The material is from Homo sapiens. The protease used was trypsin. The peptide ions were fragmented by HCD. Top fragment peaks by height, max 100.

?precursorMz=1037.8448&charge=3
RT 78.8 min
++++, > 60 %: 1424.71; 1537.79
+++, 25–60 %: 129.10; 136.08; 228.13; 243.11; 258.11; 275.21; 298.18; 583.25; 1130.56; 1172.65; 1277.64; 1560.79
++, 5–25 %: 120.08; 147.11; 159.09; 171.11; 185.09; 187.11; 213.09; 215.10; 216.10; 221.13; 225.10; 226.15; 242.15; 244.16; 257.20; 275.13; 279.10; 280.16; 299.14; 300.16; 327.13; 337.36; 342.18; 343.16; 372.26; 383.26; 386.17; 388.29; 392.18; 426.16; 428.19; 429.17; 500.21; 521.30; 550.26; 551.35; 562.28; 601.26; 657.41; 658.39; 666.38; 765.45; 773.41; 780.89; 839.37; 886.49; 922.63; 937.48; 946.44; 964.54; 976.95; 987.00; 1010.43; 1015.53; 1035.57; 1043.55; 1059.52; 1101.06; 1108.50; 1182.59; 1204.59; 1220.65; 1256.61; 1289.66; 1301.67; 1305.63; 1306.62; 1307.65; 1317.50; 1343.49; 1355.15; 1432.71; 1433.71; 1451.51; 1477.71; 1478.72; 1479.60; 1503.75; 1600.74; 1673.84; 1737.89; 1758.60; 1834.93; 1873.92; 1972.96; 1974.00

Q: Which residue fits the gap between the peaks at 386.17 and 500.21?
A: They sit 114.04 apart, and that matches asparagine (N) (residue mass 114.04).

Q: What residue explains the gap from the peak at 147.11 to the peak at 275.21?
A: Observed 128.10, residue mass 128.09, matched to lysine (K).

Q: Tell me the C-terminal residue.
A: Lysine, i.e. K.

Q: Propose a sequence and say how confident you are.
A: [Carbamyl]-DVQNTFYDIVAELGAMEHAQAVDYIKK - firm

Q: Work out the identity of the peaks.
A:
  120.08 imm(F)
  129.10 y1-H2O
  136.08 imm(Y)
  147.11 y1
  242.15 int(LGA)
  257.20 y2-H2O
  258.11 b2
  275.21 y2
  300.16 int(VAE)
  342.18 int(VQN)
  386.17 b3
  388.29 y3
  392.18 int(YDI)
  426.16 int(FYD)
  500.21 b4
  551.35 y4
  583.25 b5-H2O
  601.26 b5
  666.38 y5
  765.45 y6
  780.89 y14(2+)
  937.48 y17(2+)
  964.54 y8
  987.00 y18(2+)
  1035.57 y9
  1043.55 y19(2+)
  1101.06 y20(2+)
  1172.65 y10
  1182.59 y21(2+)
  1301.67 y11
  1355.15 y24-NH3(2+)
  1432.71 y12
  1433.71 y12 isotope
  1503.75 y13
  1560.79 y14
  1673.84 y15
  1873.92 y17

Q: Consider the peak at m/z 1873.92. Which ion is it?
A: m/z 1873.92 is y17: the last 17 residues (AELGAMEHAQAVDYIKK), charge 1+.